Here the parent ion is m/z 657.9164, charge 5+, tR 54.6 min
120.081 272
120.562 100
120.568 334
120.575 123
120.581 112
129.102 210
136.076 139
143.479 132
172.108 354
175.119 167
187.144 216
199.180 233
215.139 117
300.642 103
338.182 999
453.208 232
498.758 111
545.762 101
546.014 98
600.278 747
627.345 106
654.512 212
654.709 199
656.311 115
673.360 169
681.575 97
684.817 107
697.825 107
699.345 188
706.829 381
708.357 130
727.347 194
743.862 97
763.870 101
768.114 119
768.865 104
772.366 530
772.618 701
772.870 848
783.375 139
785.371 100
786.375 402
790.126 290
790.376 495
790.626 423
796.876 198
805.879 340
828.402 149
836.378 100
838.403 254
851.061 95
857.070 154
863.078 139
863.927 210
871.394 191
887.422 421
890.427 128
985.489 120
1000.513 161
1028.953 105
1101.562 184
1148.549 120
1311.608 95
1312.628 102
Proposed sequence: (+57.02)-AADDRNETGRPATPTMEADKTLTSVFDYR
Probability: 0.35
Competing matches: AAD(+57.02)DRNETGRPATPTMEADKTLTSVFDYR (confidence 0.10); AADD(+57.02)RNETGRPATPTMEADKTLTSVFDYR (confidence 0.10); AADDRNE(+57.02)TGRPATPTMEADKTLTSVFDYR (confidence 0.10)
Assignments (first sequence):
ion	m/z
y2	338.182
y13 2+	772.870
y4	600.278
y7	887.422
y6	786.375
b13 2+	706.829
a2	172.108
b15 2+	805.879
imm(F)	120.081
y14 2+	838.403
y3	453.208
internal TL-CO	187.144
precursor-NH3 5+	654.512
precursor-NH3 5+ 13C	654.709
b15-H2O 2+	796.876
b16 2+	871.394
y5	699.345
y9	1101.562
y1	175.119
y8	1000.513
b24 3+	863.078
imm(Y)	136.076
y12 2+	708.357
internal TL	215.139
b12 2+	656.311
b13-H2O 2+	697.825
b19 2+	1028.953
y4 2+	300.642
y13-H2O 2+	763.870
b12	1311.608

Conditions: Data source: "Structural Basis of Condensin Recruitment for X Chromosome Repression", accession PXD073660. The sample was taken from Caenorhabditis elegans. Recorded for this sample: treatment: BS3 cross-linking; dose: 0.5 mM BS3; extract: in-gel trypsin digest of cross-linked bands. The proteins underwent trypsin digestion. Spectra from Orbitrap Ascend.